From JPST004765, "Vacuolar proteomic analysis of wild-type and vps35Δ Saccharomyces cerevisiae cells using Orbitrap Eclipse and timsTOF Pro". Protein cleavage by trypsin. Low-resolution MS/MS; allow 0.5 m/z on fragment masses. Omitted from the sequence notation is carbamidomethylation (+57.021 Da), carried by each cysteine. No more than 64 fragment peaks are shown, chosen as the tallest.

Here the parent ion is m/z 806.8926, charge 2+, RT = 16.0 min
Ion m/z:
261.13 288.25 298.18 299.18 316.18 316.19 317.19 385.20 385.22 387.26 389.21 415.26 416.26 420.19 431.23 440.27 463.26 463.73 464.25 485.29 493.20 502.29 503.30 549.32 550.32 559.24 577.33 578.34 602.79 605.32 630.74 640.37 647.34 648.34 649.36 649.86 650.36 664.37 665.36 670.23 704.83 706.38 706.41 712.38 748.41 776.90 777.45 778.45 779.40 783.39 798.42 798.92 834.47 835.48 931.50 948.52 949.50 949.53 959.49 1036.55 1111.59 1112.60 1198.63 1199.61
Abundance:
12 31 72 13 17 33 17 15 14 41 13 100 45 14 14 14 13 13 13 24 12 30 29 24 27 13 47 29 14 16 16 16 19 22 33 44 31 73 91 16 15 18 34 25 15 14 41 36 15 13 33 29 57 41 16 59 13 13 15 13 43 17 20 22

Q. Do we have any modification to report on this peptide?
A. No.

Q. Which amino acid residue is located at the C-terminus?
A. R, that is, arginine.

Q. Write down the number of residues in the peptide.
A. It contains 15 residues.

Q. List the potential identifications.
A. DSIVSYNGLSSSDIR - 0.99

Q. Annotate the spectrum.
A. 288.25: y2+ | 298.18: b3-H2O+ | 316.19: b3+ | 385.22: y3-H2O+ | 387.26: a4+ | 389.21: y7++ | 415.26: b4+ | 502.29: b5+ | 577.33: y5+ | 647.34: b6-H2O+ or y6-NH3+ | 649.36: y12++ | 664.37: y6+ | 665.36: b6+ | 777.45: y7+ | 834.47: y8+ | 931.50: b9-H2O+ or y9-NH3+ | 948.52: y9+ | 1036.55: b10+ | 1111.59: y10+ | 1112.60: y10+ isotope | 1198.63: y11+